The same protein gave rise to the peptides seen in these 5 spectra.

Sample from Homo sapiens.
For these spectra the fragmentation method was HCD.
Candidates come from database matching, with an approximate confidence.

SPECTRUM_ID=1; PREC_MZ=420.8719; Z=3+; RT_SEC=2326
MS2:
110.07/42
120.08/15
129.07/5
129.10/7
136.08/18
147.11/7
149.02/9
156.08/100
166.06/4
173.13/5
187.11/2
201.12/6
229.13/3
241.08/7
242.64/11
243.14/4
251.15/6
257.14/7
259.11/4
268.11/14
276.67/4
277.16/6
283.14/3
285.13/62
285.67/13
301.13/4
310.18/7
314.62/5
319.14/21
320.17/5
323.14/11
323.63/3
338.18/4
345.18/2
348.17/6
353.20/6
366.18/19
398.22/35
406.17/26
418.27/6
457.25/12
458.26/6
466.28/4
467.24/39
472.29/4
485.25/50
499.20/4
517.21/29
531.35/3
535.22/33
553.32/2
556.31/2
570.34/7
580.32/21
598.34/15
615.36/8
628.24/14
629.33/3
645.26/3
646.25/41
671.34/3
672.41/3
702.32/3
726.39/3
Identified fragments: 110.07 -> Imm-H, 120.08 -> Imm-F, 136.08 -> Imm-Y, 156.08 -> y1, 173.13 -> IS-CO internal, 201.12 -> IS internal, 251.15 -> HI internal, 257.14 -> a2, 259.11 -> y4-H2O 2+, 268.11 -> y4 2+, 285.13 -> b2, 301.13 -> y2-H2O, 319.14 -> y2, 320.17 -> HIS-H2O internal, 323.14 -> y5-H2O 2+, 338.18 -> HIS internal, 398.22 -> b3, 406.17 -> y3, 467.24 -> b4-H2O, 485.25 -> b4, 517.21 -> y4-H2O, 535.22 -> y4, 570.34 -> a5, 580.32 -> b5-H2O, 598.34 -> b5, 645.26 -> y5-H2O, 646.25 -> y5-NH3, 726.39 -> b6
Sequence: FHISLQESYH
Probability: 0.99

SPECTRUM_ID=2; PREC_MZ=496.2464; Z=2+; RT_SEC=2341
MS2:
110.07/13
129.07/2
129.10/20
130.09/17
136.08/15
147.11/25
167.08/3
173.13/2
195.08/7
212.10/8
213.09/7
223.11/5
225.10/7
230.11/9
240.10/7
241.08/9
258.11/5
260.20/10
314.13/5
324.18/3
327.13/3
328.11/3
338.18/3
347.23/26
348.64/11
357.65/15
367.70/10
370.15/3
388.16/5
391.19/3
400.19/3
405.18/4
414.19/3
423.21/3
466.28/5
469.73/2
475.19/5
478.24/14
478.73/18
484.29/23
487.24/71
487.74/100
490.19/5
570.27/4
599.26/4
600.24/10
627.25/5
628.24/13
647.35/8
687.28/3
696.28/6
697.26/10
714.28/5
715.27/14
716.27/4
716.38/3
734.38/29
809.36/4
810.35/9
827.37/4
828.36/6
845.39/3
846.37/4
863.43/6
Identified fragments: 110.07 -> Imm-H, 129.10 -> y1-H2O, 130.09 -> y1-NH3, 136.08 -> Imm-Y, 147.11 -> y1, 225.10 -> HS internal, 230.11 -> a2, 240.10 -> b2-H2O, 241.08 -> b2-NH3, 258.11 -> b2, 260.20 -> y2, 314.13 -> b5-H2O 2+, 324.18 -> y5 2+, 327.13 -> b3-H2O, 328.11 -> b3-NH3, 338.18 -> HSL internal, 347.23 -> y3, 357.65 -> b6-H2O 2+, 367.70 -> y6 2+, 370.15 -> SYH-H2O internal, 388.16 -> SYH internal, 414.19 -> b7-H2O 2+, 423.21 -> y7-H2O 2+, 466.28 -> y4-H2O, 475.19 -> SYHS internal, 484.29 -> y4, 487.24 -> parent-H2O 2+, 487.74 -> parent-NH3 2+, 490.19 -> b4-H2O, 627.25 -> b5-H2O, 628.24 -> b5-NH3, 647.35 -> y5, 714.28 -> b6-H2O, 715.27 -> b6-NH3, 716.38 -> y6-H2O, 734.38 -> y6, 827.37 -> b7-H2O, 863.43 -> y7
Sequence: QESYHSLK
Probability: 0.99

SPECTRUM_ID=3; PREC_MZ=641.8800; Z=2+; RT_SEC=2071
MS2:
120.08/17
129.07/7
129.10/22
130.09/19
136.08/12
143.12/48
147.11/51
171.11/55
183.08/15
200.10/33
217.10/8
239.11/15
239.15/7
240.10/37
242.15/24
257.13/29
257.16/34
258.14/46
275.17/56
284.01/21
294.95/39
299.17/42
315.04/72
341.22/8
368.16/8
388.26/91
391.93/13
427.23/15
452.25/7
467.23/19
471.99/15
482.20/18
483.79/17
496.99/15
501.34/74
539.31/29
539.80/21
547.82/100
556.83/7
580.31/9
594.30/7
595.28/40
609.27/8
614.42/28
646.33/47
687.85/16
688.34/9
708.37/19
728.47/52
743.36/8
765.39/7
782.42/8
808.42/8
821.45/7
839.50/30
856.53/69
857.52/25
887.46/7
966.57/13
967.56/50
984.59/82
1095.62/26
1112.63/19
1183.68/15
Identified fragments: 129.10 -> y1-H2O, 130.09 -> y1-NH3, 143.12 -> a2, 147.11 -> y1, 171.11 -> b2, 200.10 -> AQ internal, 242.15 -> LQ internal, 257.13 -> QQ internal, 257.16 -> y2-H2O, 258.14 -> y2-NH3, 275.17 -> y2, 299.17 -> b3, 341.22 -> NLL internal, 388.26 -> y3, 427.23 -> b4, 501.34 -> y4, 556.83 -> y9 2+, 614.42 -> y5, 728.47 -> y6, 765.39 -> b7-NH3, 782.42 -> b7, 839.50 -> y7-NH3, 856.53 -> y7, 967.56 -> y8-NH3, 984.59 -> y8, 1095.62 -> y9-NH3, 1112.63 -> y9, 1183.68 -> y10
Sequence: VAQQQNLLLQK
Probability: 0.99

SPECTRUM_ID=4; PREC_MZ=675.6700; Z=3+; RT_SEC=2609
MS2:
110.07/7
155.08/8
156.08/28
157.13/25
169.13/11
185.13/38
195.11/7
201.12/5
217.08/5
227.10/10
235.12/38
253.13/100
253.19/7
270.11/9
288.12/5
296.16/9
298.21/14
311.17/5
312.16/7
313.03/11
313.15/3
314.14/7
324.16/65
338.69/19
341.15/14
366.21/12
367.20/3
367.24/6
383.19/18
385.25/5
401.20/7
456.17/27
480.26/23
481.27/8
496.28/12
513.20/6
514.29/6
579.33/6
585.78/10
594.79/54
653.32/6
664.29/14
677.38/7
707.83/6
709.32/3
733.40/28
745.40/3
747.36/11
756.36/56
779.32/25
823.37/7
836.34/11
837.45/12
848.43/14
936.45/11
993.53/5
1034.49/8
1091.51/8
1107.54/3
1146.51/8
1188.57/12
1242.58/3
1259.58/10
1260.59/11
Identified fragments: 110.07 -> Imm-H, 155.08 -> PG internal, 156.08 -> y1, 157.13 -> a2, 185.13 -> b2, 195.11 -> PP internal, 201.12 -> LS internal, 217.08 -> SE internal, 227.10 -> EP internal, 235.12 -> y2-H2O, 253.13 -> y2, 270.11 -> DGP internal, 298.21 -> b3, 311.17 -> PVN internal, 314.14 -> SEP internal, 324.16 -> EPP internal, 338.69 -> y6 2+, 341.15 -> EPGG internal, 366.21 -> y3, 367.20 -> y7 2+, 367.24 -> b4-H2O, 385.25 -> b4, 456.17 -> PGGED internal, 480.26 -> y4, 496.28 -> b5-H2O, 513.20 -> PGGEDG internal, 514.29 -> b5, 579.33 -> y5, 585.78 -> y12-H2O 2+, 594.79 -> y12 2+, 707.83 -> y14 2+, 733.40 -> y7, 747.36 -> y15-H2O 2+, 756.36 -> y15 2+, 848.43 -> y8, 1034.49 -> y10, 1091.51 -> y11, 1188.57 -> y12
Sequence: ALLSEPPEPGGEDGPVNLPH
Probability: 0.99

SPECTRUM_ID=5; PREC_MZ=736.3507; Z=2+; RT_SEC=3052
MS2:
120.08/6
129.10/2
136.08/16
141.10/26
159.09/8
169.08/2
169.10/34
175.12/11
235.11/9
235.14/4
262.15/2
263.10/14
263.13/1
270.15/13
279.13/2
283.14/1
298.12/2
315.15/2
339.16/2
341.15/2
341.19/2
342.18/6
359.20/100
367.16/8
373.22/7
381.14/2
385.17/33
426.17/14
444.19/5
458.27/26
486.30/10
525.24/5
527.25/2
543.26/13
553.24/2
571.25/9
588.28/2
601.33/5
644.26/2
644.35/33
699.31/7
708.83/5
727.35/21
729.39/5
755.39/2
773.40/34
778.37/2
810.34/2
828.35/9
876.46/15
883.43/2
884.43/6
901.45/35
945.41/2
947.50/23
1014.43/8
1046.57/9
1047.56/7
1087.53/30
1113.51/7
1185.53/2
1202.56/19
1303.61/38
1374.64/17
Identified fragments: 141.10 -> a2, 159.09 -> Imm-W, 169.10 -> b2, 175.12 -> y1, 262.15 -> y2, 270.15 -> b3, 315.15 -> WQ internal, 341.19 -> y3-H2O, 342.18 -> y3-NH3, 359.20 -> y3, 367.16 -> b4-H2O, 385.17 -> b4, 444.19 -> WQE internal, 458.27 -> y4, 543.26 -> a5, 553.24 -> b5-H2O, 571.25 -> b5, 644.35 -> y5, 699.31 -> b6, 727.35 -> parent-H2O 2+, 773.40 -> y6, 810.34 -> b7-H2O, 828.35 -> b7, 884.43 -> y7-NH3, 901.45 -> y7, 1014.43 -> b8, 1087.53 -> y8, 1113.51 -> b9, 1185.53 -> y9-NH3, 1202.56 -> y9, 1303.61 -> y10, 1374.64 -> y11
Sequence: PATDWQEWVPSR
Probability: 0.99

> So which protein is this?
Testis-specific protein TEX28 (TEX28, O15482).

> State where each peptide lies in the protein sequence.
ALLSEPPEPGGEDGPVNLPH (150-169), VAQQQNLLLQK (194-204), FHISLQESYH (215-224), QESYHSLK (220-227), PATDWQEWVPSR (384-395).

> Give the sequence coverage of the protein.
14%, that is 56 of 410 residues.